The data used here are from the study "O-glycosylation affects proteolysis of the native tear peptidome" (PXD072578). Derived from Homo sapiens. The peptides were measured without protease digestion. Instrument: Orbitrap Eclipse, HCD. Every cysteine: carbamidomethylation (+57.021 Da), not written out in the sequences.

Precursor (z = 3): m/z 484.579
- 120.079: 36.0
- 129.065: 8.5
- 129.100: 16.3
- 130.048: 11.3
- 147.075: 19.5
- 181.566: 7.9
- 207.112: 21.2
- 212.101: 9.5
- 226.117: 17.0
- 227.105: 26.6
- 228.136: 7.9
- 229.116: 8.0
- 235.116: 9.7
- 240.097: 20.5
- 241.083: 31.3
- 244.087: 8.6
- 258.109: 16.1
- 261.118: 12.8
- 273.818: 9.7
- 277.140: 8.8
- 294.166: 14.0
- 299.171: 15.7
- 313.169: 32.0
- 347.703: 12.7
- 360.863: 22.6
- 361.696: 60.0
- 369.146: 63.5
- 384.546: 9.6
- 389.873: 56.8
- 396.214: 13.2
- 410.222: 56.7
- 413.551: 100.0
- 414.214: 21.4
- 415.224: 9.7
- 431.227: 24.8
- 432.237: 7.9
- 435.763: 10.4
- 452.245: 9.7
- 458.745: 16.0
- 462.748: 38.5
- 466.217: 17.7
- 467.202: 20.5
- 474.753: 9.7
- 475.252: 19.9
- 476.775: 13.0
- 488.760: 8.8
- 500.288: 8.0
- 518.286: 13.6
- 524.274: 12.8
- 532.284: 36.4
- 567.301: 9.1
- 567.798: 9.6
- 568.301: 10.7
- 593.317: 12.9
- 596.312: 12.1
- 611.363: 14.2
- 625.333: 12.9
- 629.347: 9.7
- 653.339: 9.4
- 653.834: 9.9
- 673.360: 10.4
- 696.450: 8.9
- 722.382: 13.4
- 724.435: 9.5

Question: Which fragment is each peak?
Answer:
- 361.70: b6 2+
- 410.22: b7 2+
- 532.28: b9 2+
- 120.08: immonium F
- 313.17: b5 2+
- 431.23: b3
- 207.11: b3-H2O 2+
- 147.08: y1
- 458.75: b8 2+
- 294.17: b2
- 722.38: b6
- 625.33: b5
- 261.12: y2
- 596.31: b10 2+
- 130.05: y1-NH3
- 653.34: b11 2+
- 277.14: b2-NH3
- 129.07: y1-H2O

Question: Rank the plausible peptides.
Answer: HRHPPPPPFQNQ (99%)

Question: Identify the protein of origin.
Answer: Proline-rich protein 4 (PRR4, Q16378), residues 80 to 91.

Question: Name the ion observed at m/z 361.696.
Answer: The peak at m/z 361.696 is b6 2+: the first 6 residues (HRHPPP), charge 2+.